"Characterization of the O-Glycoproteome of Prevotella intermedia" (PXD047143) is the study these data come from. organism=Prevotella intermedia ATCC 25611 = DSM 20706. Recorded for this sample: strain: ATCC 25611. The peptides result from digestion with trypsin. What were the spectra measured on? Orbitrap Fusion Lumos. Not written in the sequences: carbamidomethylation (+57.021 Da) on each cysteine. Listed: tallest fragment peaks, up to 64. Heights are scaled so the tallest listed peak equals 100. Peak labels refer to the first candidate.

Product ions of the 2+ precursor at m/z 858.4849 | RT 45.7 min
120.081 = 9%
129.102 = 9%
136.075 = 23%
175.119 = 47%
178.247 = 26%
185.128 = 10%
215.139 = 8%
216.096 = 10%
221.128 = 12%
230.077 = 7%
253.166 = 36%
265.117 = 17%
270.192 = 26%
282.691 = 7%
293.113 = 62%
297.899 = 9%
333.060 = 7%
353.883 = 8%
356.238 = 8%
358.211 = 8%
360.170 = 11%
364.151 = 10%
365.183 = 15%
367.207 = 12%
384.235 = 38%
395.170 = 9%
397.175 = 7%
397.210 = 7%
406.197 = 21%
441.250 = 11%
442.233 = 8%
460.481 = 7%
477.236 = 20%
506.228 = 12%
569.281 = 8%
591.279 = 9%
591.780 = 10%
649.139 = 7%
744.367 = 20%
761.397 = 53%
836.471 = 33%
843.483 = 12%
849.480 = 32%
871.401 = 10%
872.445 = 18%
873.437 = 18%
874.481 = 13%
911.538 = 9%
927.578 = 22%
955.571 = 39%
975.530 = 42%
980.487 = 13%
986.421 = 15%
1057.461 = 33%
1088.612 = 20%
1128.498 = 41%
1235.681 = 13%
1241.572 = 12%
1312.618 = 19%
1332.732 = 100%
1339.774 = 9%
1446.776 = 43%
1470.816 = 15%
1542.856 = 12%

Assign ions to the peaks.
y1: 175.119
y7: 761.397
y8: 874.481
y9: 975.530
y10: 1088.612
y11: 1235.681
y12: 1332.732
y13: 1446.776
b2: 270.192
b3: 384.235
b8: 955.571
b12: 1339.774
b13: 1470.816
y3-NH3: 360.170
y7-NH3: 744.367
b2-NH3: 253.166
b3-NH3: 367.207
a3: 356.238
a8: 927.578
parent-H2O^2: 849.480
LT internal: 215.139
PFL internal: 358.211
F immonium: 120.081

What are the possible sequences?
{"LRNPFLTIPTSVMAR": "confident"}
Further peaks fit a co-eluting peptide: YEIALAADSTNGFSMK/2 at m/z 859.41, with b2 293.113, y3 365.183, b3 406.197, b4 477.236, y8 871.401, y9 986.421, y10 1057.461, y11 1128.498, y13 1312.618